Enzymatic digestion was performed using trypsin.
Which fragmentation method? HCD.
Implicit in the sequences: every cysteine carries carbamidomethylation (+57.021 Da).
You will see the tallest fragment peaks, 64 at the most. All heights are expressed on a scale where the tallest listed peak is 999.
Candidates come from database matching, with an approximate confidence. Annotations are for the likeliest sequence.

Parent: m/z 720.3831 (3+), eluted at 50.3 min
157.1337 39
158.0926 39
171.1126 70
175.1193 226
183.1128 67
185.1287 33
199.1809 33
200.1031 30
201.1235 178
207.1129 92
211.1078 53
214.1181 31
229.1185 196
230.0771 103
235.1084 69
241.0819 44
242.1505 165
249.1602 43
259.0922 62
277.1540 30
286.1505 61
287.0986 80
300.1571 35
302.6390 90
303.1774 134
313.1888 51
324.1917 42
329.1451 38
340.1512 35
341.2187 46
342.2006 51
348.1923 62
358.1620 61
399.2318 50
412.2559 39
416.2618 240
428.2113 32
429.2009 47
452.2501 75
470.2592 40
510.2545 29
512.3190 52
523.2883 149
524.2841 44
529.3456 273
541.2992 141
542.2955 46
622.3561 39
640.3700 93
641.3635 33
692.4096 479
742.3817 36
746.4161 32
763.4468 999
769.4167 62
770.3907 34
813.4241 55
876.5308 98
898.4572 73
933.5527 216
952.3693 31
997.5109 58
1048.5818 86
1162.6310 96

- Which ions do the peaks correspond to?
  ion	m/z
y1+ +R	175.12
y2+ +Q	303.18
y3+ +L	416.26
y4+ +L	529.35
y5+ +Y	692.41
y6+ +A	763.45
y7+ +I	876.53
y8+ +G	933.55
y9+ +D	1048.58
y10+ +N	1162.63
b2+ +EV	229.12
b3+ +L	342.20
b4+ +Q	470.26
b5+ +A	541.30
b6+ +V	640.37
b7+ +E	769.42
b8+ +E	898.46
y1-NH3+	158.09
y2-NH3+	286.15
y3-NH3+	399.23
y4-NH3+	512.32
y6-NH3+	746.42
b2-H2O+	211.11
b3-H2O+	324.19
b4-H2O+	452.25
b5-H2O+	523.29
b6-H2O+	622.36
a2+	201.12
internal-IA-CO	157.13
internal-AV	171.11
internal-IA	185.13
internal-QA	200.10
internal-AY-CO	207.11
internal-VN	214.12
internal-ND	230.08
internal-AY	235.11
internal-EE-H2O	241.08
internal-LQ	242.15
internal-YL-CO	249.16
internal-EE	259.09
internal-YL	277.15
internal-NDG	287.10
internal-AVE	300.16
internal-LQA	313.19
internal-VND	329.15
internal-VEE-H2O	340.15
internal-VLQ	341.22
internal-IAY	348.19
internal-VEE	358.16
internal-VLQA	412.26
internal-QAVE	428.21
internal-AVEE	429.20

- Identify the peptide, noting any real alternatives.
  EVLQAVEEVNDGIAYLLQR [99%]

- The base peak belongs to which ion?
  m/z 763.4468 is due to y6+, that is, the last 6 residues (AYLLQR), charge 1+.

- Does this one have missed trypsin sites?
  Missed sites: 0.

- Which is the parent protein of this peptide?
  Ectonucleotide pyrophosphatase:phosphodiesterase (EmuJ_001135700, A0A068YFN2), residues 223 to 241.